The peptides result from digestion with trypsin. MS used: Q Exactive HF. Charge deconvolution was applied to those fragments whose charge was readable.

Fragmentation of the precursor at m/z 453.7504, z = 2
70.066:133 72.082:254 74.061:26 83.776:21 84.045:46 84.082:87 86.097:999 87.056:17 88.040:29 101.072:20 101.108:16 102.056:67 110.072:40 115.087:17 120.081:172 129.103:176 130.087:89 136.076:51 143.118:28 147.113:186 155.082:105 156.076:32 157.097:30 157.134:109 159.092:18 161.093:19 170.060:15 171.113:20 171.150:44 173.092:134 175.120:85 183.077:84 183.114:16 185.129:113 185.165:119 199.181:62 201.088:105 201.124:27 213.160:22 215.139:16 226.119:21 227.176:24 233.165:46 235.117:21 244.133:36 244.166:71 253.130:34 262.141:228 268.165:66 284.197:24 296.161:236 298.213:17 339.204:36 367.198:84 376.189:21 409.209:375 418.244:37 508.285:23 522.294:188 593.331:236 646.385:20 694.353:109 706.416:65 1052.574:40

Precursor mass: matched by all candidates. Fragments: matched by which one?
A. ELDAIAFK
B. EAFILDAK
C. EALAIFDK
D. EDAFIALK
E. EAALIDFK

The answer is C. The number of matched b and y ions is 1 for A, 3 for B, 7 for C, 1 for D and 5 for E.

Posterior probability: 99%
Marked peaks:
147.11,y1 +K
262.14,y2 +D
409.21,y3 +F
522.29,y4 +I
593.33,y5 +A
706.42,y6 +L
201.09,b2 +EA
129.10,y1-H2O
130.09,y1-NH3
244.13,y2-H2O
183.08,b2-H2O
296.16,b3-H2O
367.20,b4-H2O
102.06,a1
173.09,a2
157.13,internal AL-CO
185.13,internal AL
298.21,internal LAI
376.19,internal IFD
84.05,imm(E-H2O)
84.08,imm(K-NH3)
86.10,imm(L/I)
88.04,imm(D)
101.11,imm(K)
120.08,imm(F)